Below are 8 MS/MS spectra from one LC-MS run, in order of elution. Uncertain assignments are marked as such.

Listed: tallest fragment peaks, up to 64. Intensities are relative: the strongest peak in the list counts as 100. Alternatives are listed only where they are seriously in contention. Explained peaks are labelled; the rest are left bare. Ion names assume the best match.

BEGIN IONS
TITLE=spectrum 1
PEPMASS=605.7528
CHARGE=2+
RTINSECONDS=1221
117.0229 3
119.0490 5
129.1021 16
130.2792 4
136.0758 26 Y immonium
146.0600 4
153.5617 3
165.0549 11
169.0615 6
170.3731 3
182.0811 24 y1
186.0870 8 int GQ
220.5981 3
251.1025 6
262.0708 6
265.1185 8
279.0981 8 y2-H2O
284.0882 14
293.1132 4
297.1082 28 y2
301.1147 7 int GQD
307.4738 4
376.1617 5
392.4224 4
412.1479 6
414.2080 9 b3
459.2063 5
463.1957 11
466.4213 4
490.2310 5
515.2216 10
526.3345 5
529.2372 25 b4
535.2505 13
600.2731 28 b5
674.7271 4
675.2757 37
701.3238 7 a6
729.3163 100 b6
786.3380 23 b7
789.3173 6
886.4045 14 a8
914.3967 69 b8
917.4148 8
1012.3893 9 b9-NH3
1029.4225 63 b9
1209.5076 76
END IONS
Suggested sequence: REQDAEGQDY 99%
Modified residues: none | Intensity explained: 60%
Probable co-eluting peptide: YEKNPDSHGY/2 at m/z 605.26, with 293.1132 -> b2, 376.1617 -> y3, 463.1957 -> y4, 535.2505 -> b4, 675.2757 -> y6, 789.3173 -> y7, 917.4148 -> y8

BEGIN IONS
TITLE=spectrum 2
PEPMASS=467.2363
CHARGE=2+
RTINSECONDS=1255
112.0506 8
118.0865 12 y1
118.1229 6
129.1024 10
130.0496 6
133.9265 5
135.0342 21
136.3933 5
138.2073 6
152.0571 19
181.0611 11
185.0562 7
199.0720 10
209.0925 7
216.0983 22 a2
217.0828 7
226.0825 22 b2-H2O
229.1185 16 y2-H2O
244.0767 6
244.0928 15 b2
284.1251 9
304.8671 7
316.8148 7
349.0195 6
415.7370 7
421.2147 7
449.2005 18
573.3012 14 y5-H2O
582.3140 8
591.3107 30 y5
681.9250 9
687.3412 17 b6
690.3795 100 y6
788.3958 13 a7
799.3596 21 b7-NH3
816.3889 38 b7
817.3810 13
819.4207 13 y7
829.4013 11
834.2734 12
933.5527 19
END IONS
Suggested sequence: NEVRSTEV 99%
Modified residues: none | Intensity explained: 55%

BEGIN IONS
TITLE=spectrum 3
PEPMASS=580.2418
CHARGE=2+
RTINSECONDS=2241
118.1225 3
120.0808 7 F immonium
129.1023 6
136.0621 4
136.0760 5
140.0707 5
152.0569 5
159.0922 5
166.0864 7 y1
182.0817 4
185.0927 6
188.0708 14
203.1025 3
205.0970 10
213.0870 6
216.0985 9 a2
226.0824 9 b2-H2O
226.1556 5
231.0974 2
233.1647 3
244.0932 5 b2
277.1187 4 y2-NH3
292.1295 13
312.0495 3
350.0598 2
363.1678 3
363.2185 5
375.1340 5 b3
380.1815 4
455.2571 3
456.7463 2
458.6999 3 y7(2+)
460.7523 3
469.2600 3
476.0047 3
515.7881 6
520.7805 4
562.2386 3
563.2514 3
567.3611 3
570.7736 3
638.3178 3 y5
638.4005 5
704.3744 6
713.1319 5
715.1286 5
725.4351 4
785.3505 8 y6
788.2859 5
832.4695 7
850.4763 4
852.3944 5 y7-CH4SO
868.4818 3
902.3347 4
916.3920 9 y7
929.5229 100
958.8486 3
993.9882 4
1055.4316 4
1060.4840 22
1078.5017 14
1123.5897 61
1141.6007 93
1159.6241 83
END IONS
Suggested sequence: NEMM(ox)SKEQF 90%
Modified residues: oxidation on M4 | Intensity explained: 11%
Probable co-eluting peptide: ETPKNKVASW/2 at m/z 580.31, with 205.0970 -> y1, 231.0974 -> b2, 292.1295 -> y2, 363.1678 -> y3, 704.3744 -> y6, 832.4695 -> y7, 929.5229 -> y8

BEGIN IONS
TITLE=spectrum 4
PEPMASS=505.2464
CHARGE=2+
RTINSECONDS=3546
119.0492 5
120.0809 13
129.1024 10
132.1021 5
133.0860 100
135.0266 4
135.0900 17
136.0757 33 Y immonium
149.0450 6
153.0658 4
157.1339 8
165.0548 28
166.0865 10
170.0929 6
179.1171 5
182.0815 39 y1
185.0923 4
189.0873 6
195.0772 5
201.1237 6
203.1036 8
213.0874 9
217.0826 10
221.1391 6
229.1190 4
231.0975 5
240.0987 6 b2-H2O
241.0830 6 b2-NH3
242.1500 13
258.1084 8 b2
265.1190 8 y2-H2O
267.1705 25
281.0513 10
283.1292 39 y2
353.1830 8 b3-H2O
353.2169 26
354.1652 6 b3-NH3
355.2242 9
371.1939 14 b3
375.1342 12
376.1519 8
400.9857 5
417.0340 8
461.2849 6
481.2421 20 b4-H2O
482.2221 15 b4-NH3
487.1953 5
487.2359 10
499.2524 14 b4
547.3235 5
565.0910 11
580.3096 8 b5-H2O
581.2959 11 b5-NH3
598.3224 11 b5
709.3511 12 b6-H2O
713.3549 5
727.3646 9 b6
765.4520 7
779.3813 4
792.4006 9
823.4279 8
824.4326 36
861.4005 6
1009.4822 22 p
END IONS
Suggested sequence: QELQVETY 99%
Modified residues: none | Intensity explained: 36%

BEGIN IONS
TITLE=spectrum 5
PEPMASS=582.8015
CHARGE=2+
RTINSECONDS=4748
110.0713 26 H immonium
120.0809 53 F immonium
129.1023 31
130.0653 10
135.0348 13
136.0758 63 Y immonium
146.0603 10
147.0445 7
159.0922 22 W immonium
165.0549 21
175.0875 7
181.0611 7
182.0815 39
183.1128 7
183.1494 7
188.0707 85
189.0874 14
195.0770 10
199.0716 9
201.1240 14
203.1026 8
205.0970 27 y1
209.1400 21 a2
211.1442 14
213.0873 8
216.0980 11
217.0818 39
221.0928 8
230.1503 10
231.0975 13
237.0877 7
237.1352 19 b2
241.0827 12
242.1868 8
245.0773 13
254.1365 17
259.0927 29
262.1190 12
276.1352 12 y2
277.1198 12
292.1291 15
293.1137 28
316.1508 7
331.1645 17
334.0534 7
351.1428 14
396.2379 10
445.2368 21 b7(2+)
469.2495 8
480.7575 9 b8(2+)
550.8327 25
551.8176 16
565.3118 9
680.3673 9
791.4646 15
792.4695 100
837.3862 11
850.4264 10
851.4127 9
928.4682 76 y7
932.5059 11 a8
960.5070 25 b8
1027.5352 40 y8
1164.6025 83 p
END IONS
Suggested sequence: HVVRYFSAW 95%
Modified residues: none | Intensity explained: 38%

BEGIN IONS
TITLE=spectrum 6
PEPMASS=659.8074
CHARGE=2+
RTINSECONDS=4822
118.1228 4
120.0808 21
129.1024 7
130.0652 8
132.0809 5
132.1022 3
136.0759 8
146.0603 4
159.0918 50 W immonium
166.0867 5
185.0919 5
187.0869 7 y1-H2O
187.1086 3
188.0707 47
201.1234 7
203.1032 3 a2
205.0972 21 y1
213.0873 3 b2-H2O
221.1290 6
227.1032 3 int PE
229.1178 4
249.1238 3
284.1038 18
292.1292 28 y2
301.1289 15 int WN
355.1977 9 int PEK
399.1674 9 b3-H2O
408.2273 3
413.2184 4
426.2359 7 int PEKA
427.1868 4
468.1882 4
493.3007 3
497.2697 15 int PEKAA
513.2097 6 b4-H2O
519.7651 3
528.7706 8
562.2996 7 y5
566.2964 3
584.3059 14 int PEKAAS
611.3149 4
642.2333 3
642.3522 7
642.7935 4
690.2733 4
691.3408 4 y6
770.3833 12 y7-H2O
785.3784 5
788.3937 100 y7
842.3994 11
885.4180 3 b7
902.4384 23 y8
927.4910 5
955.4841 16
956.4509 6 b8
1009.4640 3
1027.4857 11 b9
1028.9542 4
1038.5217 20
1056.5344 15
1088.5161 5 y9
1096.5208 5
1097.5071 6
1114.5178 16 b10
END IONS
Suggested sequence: ETWNPEKAASW 99%
Modified residues: none | Intensity explained: 55%

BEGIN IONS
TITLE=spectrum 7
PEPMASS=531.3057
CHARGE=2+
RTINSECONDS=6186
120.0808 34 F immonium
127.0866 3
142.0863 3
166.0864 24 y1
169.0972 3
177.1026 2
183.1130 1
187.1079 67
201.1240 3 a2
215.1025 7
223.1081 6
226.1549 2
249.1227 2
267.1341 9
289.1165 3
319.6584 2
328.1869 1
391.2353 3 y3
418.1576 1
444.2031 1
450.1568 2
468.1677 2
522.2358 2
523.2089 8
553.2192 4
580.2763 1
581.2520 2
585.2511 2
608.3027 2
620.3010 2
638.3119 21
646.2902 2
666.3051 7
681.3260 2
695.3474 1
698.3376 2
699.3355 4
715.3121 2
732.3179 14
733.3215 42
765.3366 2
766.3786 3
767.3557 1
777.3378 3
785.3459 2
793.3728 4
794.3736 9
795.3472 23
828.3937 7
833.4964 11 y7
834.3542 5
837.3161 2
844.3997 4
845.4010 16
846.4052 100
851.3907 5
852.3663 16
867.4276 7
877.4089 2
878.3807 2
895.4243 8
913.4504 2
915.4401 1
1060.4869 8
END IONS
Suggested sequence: EVPFVVPKF 75%

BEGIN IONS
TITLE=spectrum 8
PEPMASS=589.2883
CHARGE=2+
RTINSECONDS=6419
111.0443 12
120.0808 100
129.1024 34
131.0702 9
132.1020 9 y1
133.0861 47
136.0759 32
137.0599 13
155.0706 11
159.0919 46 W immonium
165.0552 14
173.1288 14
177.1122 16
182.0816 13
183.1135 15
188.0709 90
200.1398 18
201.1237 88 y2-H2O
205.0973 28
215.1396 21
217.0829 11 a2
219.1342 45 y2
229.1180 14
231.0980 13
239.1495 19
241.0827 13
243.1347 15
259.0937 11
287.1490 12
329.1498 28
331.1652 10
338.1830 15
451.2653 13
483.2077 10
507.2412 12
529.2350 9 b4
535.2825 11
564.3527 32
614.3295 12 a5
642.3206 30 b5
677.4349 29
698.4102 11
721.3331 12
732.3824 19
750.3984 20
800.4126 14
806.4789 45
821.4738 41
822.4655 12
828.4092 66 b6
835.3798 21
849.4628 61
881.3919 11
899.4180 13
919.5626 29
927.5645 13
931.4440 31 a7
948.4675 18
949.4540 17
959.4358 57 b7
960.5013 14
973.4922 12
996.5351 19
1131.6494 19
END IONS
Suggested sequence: DERQLWMSL 99%
Modified residues: none | Intensity explained: 26%

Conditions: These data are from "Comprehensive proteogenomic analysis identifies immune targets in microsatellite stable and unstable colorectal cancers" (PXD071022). The sample was sourced from Homo sapiens. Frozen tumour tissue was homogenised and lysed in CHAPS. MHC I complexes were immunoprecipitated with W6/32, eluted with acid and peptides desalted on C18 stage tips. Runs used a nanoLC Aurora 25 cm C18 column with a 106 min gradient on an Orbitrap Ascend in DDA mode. Protease: none. Spectra were acquired on Orbitrap Ascend.